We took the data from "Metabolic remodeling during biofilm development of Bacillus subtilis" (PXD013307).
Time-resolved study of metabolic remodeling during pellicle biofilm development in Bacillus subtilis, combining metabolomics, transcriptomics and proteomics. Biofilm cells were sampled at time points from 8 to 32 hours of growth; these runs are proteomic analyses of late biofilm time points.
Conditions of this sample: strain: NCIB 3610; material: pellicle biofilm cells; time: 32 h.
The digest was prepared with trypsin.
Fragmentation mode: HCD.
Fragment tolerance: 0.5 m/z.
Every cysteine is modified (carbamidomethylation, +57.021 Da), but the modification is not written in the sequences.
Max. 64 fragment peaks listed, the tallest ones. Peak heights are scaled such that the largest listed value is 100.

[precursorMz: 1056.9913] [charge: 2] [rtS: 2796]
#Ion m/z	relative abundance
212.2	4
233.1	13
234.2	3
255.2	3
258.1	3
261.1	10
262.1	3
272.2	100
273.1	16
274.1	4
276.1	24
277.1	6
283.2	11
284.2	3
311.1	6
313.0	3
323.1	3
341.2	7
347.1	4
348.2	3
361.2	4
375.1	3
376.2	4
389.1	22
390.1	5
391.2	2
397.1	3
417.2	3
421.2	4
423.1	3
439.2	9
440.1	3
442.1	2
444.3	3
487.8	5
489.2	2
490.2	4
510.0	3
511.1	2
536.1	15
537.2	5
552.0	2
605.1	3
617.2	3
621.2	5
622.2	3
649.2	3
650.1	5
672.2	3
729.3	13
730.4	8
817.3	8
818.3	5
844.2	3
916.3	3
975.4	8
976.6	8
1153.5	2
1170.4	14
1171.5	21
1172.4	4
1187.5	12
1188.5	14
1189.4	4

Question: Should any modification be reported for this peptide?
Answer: None.

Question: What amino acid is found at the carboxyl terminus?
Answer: K (lysine).

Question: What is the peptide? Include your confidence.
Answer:
1) YFQASAFQPNDDGPWIEK - 99%

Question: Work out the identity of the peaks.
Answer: y(2)-H2O (258.1), y(2) (276.1), a(2) (283.2), b(2) (311.1), y(3) (389.1), y(3) isotope (390.1), b(3)-H2O (421.2), b(3) (439.2), b(3) isotope (440.1), y(5) (672.2), y(6) (729.3), y(6) isotope (730.4), y(17)^2 (975.4), y(10)-NH3 (1153.5), y(10) (1170.4)